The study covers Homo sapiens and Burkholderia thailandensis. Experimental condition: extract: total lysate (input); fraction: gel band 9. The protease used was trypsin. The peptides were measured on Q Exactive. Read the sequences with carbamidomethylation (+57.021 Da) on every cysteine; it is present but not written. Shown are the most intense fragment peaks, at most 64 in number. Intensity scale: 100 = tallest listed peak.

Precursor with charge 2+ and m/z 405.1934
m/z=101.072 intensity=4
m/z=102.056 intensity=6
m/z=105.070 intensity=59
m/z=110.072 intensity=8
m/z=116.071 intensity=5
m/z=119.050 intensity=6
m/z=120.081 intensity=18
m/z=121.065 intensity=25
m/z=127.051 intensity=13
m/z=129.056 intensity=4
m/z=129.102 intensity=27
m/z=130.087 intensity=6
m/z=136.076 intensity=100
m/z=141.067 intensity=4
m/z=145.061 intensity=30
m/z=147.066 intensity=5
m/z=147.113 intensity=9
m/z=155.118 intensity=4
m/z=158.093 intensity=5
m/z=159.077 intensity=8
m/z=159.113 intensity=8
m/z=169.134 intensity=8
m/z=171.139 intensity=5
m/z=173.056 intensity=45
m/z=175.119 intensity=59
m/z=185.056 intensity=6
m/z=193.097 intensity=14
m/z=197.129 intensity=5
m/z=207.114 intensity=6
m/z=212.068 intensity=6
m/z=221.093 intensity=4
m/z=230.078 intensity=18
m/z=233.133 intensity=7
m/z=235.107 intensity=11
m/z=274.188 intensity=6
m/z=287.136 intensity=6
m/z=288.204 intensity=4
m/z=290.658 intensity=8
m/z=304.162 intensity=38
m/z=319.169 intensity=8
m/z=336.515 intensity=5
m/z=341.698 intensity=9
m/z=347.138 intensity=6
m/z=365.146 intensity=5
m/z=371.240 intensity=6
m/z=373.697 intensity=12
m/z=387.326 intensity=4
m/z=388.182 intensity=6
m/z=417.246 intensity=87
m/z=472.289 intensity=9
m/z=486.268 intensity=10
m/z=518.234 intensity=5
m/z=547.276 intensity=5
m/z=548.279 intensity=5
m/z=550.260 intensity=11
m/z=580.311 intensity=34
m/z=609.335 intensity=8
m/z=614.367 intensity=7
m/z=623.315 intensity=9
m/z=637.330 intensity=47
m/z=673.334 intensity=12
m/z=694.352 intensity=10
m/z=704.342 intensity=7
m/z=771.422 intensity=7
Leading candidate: DGGYLER - 99%
Calculated monoisotopic mass: 808.3715 Da | Precursor mass error: +0.9 ppm | Share of listed intensity explained: 56% | Bond coverage: 6 of 6 | Protein match: Type II secretion system core protein G (gspG, A0AAW9CVH3) | Location: 99-105 | Measured neutral mass: 808.372 Da
Explained peaks:
m/z=101.072 intensity=4 label=?
m/z=102.056 intensity=6 label=E immonium
m/z=105.070 intensity=59 label=?
m/z=110.072 intensity=8 label=?
m/z=116.071 intensity=5 label=?
m/z=119.050 intensity=6 label=?
m/z=120.081 intensity=18 label=?
m/z=121.065 intensity=25 label=?
m/z=127.051 intensity=13 label=?
m/z=129.056 intensity=4 label=?
m/z=129.102 intensity=27 label=?
m/z=130.087 intensity=6 label=?
m/z=136.076 intensity=100 label=Y immonium
m/z=141.067 intensity=4 label=?
m/z=145.061 intensity=30 label=a2
m/z=147.066 intensity=5 label=?
m/z=147.113 intensity=9 label=?
m/z=155.118 intensity=4 label=?
m/z=158.093 intensity=5 label=y1-NH3
m/z=159.077 intensity=8 label=?
m/z=159.113 intensity=8 label=?
m/z=169.134 intensity=8 label=?
m/z=171.139 intensity=5 label=?
m/z=173.056 intensity=45 label=b2
m/z=175.119 intensity=59 label=y1
m/z=185.056 intensity=6 label=?
m/z=193.097 intensity=14 label=internal-GY-CO
m/z=197.129 intensity=5 label=?
m/z=207.114 intensity=6 label=?
m/z=212.068 intensity=6 label=b3-H2O
m/z=221.093 intensity=4 label=internal-GY
m/z=230.078 intensity=18 label=b3
m/z=233.133 intensity=7 label=?
m/z=235.107 intensity=11 label=?
m/z=274.188 intensity=6 label=?
m/z=287.136 intensity=6 label=y2-NH3
m/z=288.204 intensity=4 label=?
m/z=290.658 intensity=8 label=y4^2
m/z=304.162 intensity=38 label=y2
m/z=319.169 intensity=8 label=y5^2
m/z=336.515 intensity=5 label=?
m/z=341.698 intensity=9 label=?
m/z=347.138 intensity=6 label=?
m/z=365.146 intensity=5 label=?
m/z=371.240 intensity=6 label=?
m/z=373.697 intensity=12 label=?
m/z=387.326 intensity=4 label=?
m/z=388.182 intensity=6 label=?
m/z=417.246 intensity=87 label=y3
m/z=472.289 intensity=9 label=?
m/z=486.268 intensity=10 label=?
m/z=518.234 intensity=5 label=?
m/z=547.276 intensity=5 label=?
m/z=548.279 intensity=5 label=?
m/z=550.260 intensity=11 label=?
m/z=580.311 intensity=34 label=y4
m/z=609.335 intensity=8 label=?
m/z=614.367 intensity=7 label=?
m/z=623.315 intensity=9 label=?
m/z=637.330 intensity=47 label=y5
m/z=673.334 intensity=12 label=?
m/z=694.352 intensity=10 label=y6
m/z=704.342 intensity=7 label=?
m/z=771.422 intensity=7 label=?